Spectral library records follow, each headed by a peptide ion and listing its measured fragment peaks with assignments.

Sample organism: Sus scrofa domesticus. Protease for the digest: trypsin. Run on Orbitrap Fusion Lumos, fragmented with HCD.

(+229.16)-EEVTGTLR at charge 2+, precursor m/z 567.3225
110.071 129
115.087 62
116.071 72
156.113 121
158.092 247 y1-NH3+
159.076 63 TG internal
173.149 47
175.119 954 y1+
176.160 81
186.153 56
187.144 126
188.159 131
201.123 67 VT internal
230.170 999 tag ion
242.113 104 TGT-H2O internal
246.156 46
248.180 67
254.150 49
259.092 51
260.124 84 TGT internal
271.176 217 y2-NH3+
288.203 102 y2+
301.243 46
329.238 47
330.129 77
331.218 195 a1+
335.684 156
338.182 106
344.690 50
358.229 65
359.213 364 b1+
376.276 132
429.245 65 y4-NH3+
446.272 116 y4+
460.261 214 a2+
488.256 915 b2+
530.293 100 y5-NH3+
545.309 136
547.319 129 y5+
558.316 74 parent-H2O++
559.329 178 a3+
587.324 575 b3+
602.362 55
644.345 67
646.388 281 y6+
660.376 62 a4+
670.361 83 b4-H2O+
688.371 338 b4+
701.366 61
727.382 90 b5-H2O+
731.404 47
745.393 607 b5+
775.430 329 y7+
802.414 208
818.445 320 a6+
828.429 273 b6-H2O+
846.440 351 b6+
904.472 129
931.482 95
935.489 47
958.485 158
961.494 92
975.508 567
979.515 273
Certainty: almost certain

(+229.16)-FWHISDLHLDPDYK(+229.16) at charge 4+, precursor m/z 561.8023
110.071 642 imm H
120.081 115 imm F
136.075 91 imm Y
175.119 62
181.595 70
185.092 103 DP-CO internal
213.087 195 DP internal
222.102 267
223.155 113 HI-CO internal
230.170 603 tag ion
234.102 84
234.123 53
251.150 178 HI internal
314.184 81
315.259 54
328.181 205
329.238 59
336.694 999
343.254 134
348.166 105
349.243 97 a1+
350.692 361 b3++
366.177 154 DLH internal
376.213 62 y4++
376.276 639 y1+
377.238 336 b1+
386.260 45
393.236 57
394.265 73
407.234 94 b4++
425.214 84 y5-NH3++
430.286 68
441.745 62 b5-H2O++
450.750 105 b5++
451.287 157
453.209 173 HISD internal
479.261 54 DLHL internal
489.360 105
490.322 82
499.258 160 b6-H2O++
507.762 44
508.263 870 b6++
530.313 54
535.323 97 a2+
538.298 56
538.336 43
539.339 781 y2+
543.370 57
550.808 69
564.805 91 b7++
566.293 82
619.336 61
629.381 44
654.366 410 y3+
672.381 121 a3+
681.319 90
700.376 472 b3+
751.418 618 y4+
794.403 53
813.462 70 b4+
846.457 50
866.444 94 y5+
1015.518 369 b6+
1128.603 140 b7+
Certainty: almost certain

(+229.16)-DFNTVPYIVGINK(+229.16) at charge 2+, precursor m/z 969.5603
110.071 64
120.080 90 imm F
136.075 60 imm Y
138.055 42
171.112 32
173.149 55
175.119 38
175.156 59
176.159 61
176.165 35
181.590 101
181.596 50
183.149 34
185.092 32
186.153 69
188.159 123
230.170 999 tag ion
230.177 105
233.128 201
248.180 70
261.123 293
273.212 119
294.181 39
317.202 94 a1+
318.144 39
345.197 386 b1+
374.207 85 PYI internal
376.239 32
376.275 236 y1+
390.200 35
404.234 100
464.271 124 a2+
489.359 41
490.319 165 y2+
492.265 187 b2+
502.300 54
523.307 148
530.296 48 PYIVG internal
551.302 170
575.286 56
578.313 147 a3+
603.403 48 y3+
606.308 405 b3+
660.424 214 y4+
663.329 110
663.366 72
670.375 92
674.356 31
679.361 326 a4+
689.346 173 b4-H2O+
698.370 162
707.356 349 b4+
734.404 47
741.358 33
759.491 111 y5+
762.400 58
769.441 35
778.430 123 a5+
788.412 40 b5-H2O+
806.424 121 b5+
866.459 32
872.578 43 y6+
1132.694 52 y8+
1133.695 61 y8+ isotope
Certainty: almost certain

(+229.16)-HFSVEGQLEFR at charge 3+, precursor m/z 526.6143
110.071 201 imm H
120.081 516 imm F
136.076 167
158.092 117 y1-NH3+
169.061 94
170.120 77
174.076 234
175.119 320 y1+
176.159 71
181.593 69
186.087 131 GQ internal
197.128 75
201.123 70
202.071 136
230.170 999 tag ion
245.113 139
248.180 74
257.652 98 b2++
273.108 566
278.166 128
292.163 393 b3-H2O++
297.119 147
301.168 382 b3++
305.160 156 y2-NH3+
322.187 504 y2+
327.700 92
339.234 144 a1+
343.254 79
344.145 95
367.229 936 b1+
376.276 794
393.233 128
427.287 84
444.266 92
451.229 181 y3+
455.282 133
463.307 104
487.271 108
489.360 70
501.287 140
506.318 107
513.334 196
514.297 295 b2+
523.344 174
534.344 111
557.349 129
564.313 225 y4+
573.335 87 a3+
580.365 554
583.319 319 b3-H2O+
584.371 178
586.339 112
592.351 104
601.329 519 b3+
617.418 70
675.343 79 y5-NH3+
709.407 183
712.419 93
749.393 405 y6+
775.392 71
780.444 77
847.380 73
860.424 113 y7-H2O+
878.435 294 y7+
Certainty: almost certain

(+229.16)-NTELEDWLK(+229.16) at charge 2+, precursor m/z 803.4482
110.071 145
120.081 212
136.075 170
159.091 108 imm W
173.149 63
175.119 182
176.159 108
181.592 216
183.149 34
187.107 45
188.159 110
197.128 34
213.087 36
226.118 37
227.102 39
229.166 38
230.170 999 tag ion
230.177 77
247.196 51
248.180 97
249.123 81
272.172 35
273.212 45
277.117 62
301.207 65
301.244 34
315.259 47
329.238 37
331.217 35
343.254 48
344.213 105 b1+
345.197 54
359.212 41
376.276 484 y1+
386.259 45
392.145 66
417.265 44 a2+
445.260 50 b2+
447.313 35
464.271 39
473.329 84
489.360 118 y2+
542.348 36
546.309 53 a3+
549.323 61
562.357 74
574.304 241 b3+
577.395 36
648.392 95
654.401 96
675.439 159 y3+
687.387 104 b4+
718.400 49
732.462 44
777.434 48
790.464 57 y4+
816.431 50 b5+
892.460 102
931.457 333 b6+
1020.519 44
1060.542 34
1089.541 65 a7+
1117.539 60 b7+
1447.765 48
Certainty: almost certain